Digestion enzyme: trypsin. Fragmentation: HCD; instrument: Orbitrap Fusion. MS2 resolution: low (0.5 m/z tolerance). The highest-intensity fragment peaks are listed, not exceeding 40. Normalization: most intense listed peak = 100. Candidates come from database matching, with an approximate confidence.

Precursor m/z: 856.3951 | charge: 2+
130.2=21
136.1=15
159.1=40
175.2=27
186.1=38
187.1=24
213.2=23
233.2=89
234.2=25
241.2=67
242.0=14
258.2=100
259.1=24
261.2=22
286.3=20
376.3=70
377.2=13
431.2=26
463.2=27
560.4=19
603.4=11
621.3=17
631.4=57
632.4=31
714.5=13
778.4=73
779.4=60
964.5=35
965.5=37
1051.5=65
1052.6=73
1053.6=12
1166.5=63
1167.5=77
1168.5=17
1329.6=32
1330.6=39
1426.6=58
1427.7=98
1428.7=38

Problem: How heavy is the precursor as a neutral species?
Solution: Multiplying (m/z − 1.00728) by 2 gives a neutral mass of 1710.776 Da.

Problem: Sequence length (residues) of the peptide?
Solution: A total of 13 residues.

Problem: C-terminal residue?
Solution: Arginine [R].

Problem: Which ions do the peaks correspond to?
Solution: 136.1 -> immonium Y, 175.2 -> y1, 258.2 -> a2, 286.3 -> b2, 431.2 -> y3, 560.4 -> y4, 631.4 -> y5, 632.4 -> y5 13C, 778.4 -> y6, 964.5 -> y7, 1051.5 -> y8, 1166.5 -> y9, 1329.6 -> y10, 1426.6 -> y11

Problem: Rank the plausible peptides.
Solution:
#1 WVPYDSWFAEQQR [0.99]

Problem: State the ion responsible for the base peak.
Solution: Peak m/z 258.2 -> a2: the first 2 residues (WV), charge 1+, minus CO.

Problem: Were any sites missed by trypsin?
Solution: Count: 0.